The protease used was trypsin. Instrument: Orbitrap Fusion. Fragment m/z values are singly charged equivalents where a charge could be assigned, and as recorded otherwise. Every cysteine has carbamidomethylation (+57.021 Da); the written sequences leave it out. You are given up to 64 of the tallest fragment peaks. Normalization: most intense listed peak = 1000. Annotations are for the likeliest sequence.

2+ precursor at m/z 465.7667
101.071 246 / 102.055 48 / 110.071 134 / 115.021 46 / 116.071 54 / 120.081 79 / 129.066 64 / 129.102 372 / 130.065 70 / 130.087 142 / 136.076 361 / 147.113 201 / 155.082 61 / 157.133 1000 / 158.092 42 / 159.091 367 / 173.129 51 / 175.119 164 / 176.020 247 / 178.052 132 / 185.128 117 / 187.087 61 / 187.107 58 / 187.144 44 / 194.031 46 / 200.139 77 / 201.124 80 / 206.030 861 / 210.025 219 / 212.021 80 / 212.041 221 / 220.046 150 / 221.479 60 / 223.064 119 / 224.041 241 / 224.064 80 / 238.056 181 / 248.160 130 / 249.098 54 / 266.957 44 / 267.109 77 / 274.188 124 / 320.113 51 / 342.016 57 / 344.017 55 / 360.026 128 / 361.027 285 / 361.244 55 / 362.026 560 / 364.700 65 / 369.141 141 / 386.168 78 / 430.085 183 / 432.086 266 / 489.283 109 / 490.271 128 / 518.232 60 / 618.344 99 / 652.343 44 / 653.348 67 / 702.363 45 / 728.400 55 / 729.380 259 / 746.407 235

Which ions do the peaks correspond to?
147.113 y1 +K; 248.160 y2 +T; 361.244 y3 +L; 618.344 y5 +EQ; 746.407 y6 +Q; 185.128 b2 +AI; 129.102 y1-H2O; 130.087 y1-NH3; 728.400 y6-H2O; 729.380 y6-NH3; 364.700 y6-H2O++; 157.133 a2; 386.168 QEQ internal; 101.071 imm Q; 102.055 imm E

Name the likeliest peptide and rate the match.
- AIQEQLTK	very high

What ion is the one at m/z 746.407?
The peak at m/z 746.407 is assigned to y6, which represents the last 6 residues (QEQLTK), charge 1+.

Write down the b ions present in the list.
b2.